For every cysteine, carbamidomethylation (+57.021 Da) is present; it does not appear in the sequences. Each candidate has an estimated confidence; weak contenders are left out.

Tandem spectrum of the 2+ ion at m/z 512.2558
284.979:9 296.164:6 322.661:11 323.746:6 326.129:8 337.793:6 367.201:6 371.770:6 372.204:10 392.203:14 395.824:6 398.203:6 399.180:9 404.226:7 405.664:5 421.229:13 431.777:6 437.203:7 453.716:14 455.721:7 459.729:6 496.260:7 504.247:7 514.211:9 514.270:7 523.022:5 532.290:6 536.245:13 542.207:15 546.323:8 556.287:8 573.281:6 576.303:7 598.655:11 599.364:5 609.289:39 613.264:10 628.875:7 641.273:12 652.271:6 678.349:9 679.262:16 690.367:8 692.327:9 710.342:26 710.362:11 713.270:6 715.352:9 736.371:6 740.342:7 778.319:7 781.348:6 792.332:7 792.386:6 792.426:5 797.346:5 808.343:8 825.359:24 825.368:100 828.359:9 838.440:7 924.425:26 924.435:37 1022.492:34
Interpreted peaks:
- 421.229: y3 +HHK
- 609.289: y5 +GM
- 710.342: y6 +T
- 825.368: y7 +D
- 924.435: y8 +V
- 740.342: b7
- 692.327: y6-H2O
- 808.343: y7-NH3
- 453.716: y8-H2O^2
- 296.164: b3-H2O
- 326.129: internal-GMH
Best candidate: VVDTGMHHK
Assignment confidence: confident
PTMs: none
Chemical formula: C43H70N14O13S
Bonds covered: 6 of 8
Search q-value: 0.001
Source protein: Conserved hypothetical cytosolic protein (CCNA_01139, A0A0H3C6K4)
Protein positions: 503-511
Termini: one end was not made by the enzyme

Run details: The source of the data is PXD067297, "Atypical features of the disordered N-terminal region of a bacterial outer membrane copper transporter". Species: Caulobacter vibrioides NA1000. Recorded for this sample: strain: NA1000; medium: PYE. Peptides were generated by digestion with trypsin. MS used: timsTOF Pro.